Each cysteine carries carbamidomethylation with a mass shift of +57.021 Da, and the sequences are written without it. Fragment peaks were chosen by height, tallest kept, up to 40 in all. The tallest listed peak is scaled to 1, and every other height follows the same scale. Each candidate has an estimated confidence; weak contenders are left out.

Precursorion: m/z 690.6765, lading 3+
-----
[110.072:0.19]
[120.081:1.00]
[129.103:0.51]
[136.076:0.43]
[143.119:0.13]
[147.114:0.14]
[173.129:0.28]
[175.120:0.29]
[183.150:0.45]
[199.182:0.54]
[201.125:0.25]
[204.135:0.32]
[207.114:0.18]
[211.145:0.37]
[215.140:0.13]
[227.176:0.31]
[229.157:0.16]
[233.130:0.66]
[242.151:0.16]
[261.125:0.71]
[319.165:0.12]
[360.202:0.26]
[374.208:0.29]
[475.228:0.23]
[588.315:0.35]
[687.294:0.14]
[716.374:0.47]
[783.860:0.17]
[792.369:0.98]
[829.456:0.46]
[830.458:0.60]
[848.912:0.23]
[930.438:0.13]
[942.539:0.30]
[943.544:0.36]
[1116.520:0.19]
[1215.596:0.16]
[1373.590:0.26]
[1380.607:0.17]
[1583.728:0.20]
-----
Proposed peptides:
* IPYLPITNFNQNWQDGK plus a sodium ion in place of a proton (+21.982 Da), site not determined | 0.40
Fragment matches: 120.081 is F immonium, 792.369 is y13(2+), 129.103 is y1-H2O, 183.150 is a2, 136.076 is Y immonium, 211.145 is b2, 204.135 is y2, 374.208 is b3, 1373.590 is y11, 848.912 is y14(2+), 1583.728 is y13, 783.860 is y13-NH3(2+), 147.114 is y1, 687.294 is y11(2+), 930.438 is y15(2+)

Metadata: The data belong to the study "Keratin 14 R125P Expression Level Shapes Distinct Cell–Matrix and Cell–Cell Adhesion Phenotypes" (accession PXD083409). organism=Homo sapiens. Sample details: material: integrin adhesion complexes from keratinocytes; time: 72 h culture; extract: DTBP-crosslinked integrin adhesion complex isolation, in-gel trypsin digestion. The protein sample was treated with trypsin for digestion. Measured on Q Exactive HF.